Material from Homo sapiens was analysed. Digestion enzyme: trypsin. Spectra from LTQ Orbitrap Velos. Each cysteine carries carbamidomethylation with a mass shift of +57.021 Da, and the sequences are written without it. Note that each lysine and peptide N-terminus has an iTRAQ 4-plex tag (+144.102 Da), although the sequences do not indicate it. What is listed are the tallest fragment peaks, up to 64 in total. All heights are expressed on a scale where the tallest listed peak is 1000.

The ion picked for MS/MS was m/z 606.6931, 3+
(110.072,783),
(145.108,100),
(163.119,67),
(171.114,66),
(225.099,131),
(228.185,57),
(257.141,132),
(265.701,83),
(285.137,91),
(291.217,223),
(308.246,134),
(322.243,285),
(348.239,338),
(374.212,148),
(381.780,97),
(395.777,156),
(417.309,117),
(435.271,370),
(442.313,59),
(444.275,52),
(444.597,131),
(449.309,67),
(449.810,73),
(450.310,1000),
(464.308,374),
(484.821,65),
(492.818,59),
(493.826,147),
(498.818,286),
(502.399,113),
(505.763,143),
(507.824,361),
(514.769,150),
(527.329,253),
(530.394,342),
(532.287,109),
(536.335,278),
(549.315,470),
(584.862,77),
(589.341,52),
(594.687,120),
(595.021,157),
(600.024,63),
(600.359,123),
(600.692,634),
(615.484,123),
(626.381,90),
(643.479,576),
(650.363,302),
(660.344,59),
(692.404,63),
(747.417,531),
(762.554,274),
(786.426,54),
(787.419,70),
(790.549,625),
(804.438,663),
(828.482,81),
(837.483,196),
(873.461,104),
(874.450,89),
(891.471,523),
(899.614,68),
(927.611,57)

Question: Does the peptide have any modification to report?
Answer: No, nothing to report.

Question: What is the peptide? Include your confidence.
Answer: KIIFHSGPTNSGK (near certain, 99%)

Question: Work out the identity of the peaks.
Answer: imm(H) (110.072), cleaved tag (145.108), HS internal (225.099), FH-28 internal (257.141), b2^2 (265.701), FH internal (285.137), y1 (291.217), b3^2 (322.243), y2 (348.239), y6^2 (374.212), b4^2 (395.777), b1 (417.309), y3 (435.271), b5^2 (464.308), b6-18^2 (498.818), a2 (502.399), y9-18^2 (505.763), b6^2 (507.824), y9^2 (514.769), b7-18^2 (527.329), b2 (530.394), y4-17 (532.287), b7^2 (536.335), y4 (549.315), b8^2 (584.862), prec-18^3 (600.692), a3 (615.484), b9-18^2 (626.381), b3 (643.479), y5 (650.363), b10^2 (692.404), y6 (747.417), a4 (762.554), y7-18 (786.426), y7-17 (787.419), b4 (790.549), y7 (804.438), y8-18 (873.461), y8-17 (874.450), y8 (891.471), a5 (899.614), b5 (927.611)

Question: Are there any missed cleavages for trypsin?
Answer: Count: 1. Location: after K1.

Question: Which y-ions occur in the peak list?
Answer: y1, y2, y3, y4, y5, y6, y7, y8 and y9.